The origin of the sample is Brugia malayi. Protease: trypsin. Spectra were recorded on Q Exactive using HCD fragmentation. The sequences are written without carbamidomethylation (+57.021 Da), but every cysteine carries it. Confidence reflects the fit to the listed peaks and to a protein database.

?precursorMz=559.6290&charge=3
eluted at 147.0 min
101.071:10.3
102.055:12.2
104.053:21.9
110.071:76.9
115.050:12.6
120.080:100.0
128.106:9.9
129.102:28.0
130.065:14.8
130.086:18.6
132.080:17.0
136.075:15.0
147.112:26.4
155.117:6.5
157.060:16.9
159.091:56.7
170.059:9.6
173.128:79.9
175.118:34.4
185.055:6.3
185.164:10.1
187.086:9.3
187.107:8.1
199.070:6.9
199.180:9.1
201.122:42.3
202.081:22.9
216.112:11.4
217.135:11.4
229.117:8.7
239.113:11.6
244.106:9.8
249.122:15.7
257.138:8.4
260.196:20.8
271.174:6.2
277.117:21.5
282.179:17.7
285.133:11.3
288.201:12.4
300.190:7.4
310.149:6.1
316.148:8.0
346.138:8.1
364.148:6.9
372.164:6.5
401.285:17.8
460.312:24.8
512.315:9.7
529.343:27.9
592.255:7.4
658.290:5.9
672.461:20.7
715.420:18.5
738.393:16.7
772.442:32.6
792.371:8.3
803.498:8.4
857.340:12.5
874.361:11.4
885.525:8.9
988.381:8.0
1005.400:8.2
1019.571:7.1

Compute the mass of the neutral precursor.
1675.865 Da, obtained as 3 × (m/z − 1.00728).

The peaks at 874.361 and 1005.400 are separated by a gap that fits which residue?
For a gap of 131.039, the match is methionine (M), with residue mass 131.040.

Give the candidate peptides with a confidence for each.
SNATHFSEMLVSLLK (prob. 0.99)

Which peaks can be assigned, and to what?
  102.055 imm. E
  104.053 imm. M
  110.071 imm. H
  120.080 imm. F
  129.102 y1-H2O+
  130.086 y1-NH3+
  147.112 y1+
  185.055 b2-NH3+
  202.081 b2+
  260.196 y2+
  282.179 int(LVS-H2O)
  300.190 int(LVS)
  310.149 int(ATH)
  346.138 int(FSE-H2O)
  364.148 int(FSE)
  372.164 int(HFS)
  460.312 y4+
  658.290 b6+
  672.461 y6+
  738.393 y13++
  803.498 y7+
  857.340 b8-NH3+
  874.361 b8+
  988.381 b9-NH3+
  1005.400 b9+
  1019.571 y9+

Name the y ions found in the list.
y1, y2, y4, y6, y7, y9 and y13.

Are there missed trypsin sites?
The peptide contains none.

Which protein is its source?
BMA-EIF-3.J (Bma-eif-3.J, A0A0H5SIV7), residues 122 to 136.

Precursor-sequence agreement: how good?
Theoretical m/z 559.6274; mass error +2.9 ppm.